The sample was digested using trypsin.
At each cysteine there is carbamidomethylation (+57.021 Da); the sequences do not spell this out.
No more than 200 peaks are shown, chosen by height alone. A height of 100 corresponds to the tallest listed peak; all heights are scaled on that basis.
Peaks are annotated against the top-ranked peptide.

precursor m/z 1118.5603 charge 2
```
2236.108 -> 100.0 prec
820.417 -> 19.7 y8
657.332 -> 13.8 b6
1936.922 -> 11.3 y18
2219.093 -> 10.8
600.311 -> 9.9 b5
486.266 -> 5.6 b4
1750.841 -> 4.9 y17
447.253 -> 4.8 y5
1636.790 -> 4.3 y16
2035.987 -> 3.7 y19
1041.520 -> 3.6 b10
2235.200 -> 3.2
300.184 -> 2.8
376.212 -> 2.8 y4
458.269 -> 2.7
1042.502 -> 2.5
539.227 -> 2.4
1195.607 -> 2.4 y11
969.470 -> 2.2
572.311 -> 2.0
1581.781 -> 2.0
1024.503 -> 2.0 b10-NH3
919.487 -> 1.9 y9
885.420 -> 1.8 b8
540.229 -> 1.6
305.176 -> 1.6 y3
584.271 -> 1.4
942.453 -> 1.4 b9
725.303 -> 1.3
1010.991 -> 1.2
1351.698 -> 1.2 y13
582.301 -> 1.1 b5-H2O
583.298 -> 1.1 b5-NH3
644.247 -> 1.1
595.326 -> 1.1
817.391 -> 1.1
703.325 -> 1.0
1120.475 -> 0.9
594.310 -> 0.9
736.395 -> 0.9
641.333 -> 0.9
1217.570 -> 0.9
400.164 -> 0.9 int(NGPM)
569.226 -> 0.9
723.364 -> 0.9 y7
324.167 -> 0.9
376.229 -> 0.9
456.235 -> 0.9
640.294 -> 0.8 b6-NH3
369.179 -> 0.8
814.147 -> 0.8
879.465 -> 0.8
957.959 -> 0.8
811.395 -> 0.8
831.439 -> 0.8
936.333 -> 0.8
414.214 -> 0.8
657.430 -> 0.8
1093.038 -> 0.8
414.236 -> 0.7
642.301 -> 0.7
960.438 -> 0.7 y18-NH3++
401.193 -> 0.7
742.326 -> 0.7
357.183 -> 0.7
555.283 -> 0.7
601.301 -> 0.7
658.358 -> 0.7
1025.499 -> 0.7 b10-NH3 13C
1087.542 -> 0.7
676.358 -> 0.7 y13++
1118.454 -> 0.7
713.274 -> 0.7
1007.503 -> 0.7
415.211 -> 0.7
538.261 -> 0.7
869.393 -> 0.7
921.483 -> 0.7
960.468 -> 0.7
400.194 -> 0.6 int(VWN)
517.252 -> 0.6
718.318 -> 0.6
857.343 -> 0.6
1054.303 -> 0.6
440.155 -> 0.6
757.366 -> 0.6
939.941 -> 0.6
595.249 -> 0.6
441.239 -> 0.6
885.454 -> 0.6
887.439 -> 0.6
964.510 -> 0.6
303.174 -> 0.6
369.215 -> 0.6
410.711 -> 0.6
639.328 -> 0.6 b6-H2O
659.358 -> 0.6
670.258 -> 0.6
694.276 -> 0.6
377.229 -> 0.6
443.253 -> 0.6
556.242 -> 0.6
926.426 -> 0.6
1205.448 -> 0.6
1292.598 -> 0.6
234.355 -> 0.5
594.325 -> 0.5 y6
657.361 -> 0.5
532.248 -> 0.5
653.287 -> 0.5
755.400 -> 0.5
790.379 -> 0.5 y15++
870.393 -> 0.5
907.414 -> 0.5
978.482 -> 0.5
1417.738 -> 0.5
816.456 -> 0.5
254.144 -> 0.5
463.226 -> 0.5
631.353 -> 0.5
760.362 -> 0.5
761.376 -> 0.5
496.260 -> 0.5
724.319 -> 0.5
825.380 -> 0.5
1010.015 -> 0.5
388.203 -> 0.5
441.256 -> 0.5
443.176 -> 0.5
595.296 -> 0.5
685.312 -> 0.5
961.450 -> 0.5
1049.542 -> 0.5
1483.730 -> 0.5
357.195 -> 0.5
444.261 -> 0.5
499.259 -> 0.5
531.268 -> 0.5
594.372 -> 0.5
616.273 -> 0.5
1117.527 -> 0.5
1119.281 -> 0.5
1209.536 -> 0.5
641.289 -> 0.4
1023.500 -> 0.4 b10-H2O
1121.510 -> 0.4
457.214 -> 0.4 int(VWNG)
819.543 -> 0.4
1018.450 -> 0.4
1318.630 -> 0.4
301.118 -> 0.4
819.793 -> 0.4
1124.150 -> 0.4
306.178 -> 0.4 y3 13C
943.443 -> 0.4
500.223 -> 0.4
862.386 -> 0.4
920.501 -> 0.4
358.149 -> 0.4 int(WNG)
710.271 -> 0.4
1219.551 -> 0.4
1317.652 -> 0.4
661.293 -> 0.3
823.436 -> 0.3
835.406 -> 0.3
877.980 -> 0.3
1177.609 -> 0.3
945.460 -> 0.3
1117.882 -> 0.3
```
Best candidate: TVVWNGPMGVFEVPEFAAGTK - very strong, 99%
Calculated mass: 2235.1034 Da | Share of listed intensity explained: 66% | Bonds covered: 15 of 20 | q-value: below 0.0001 | Measured neutral mass: 2235.106 Da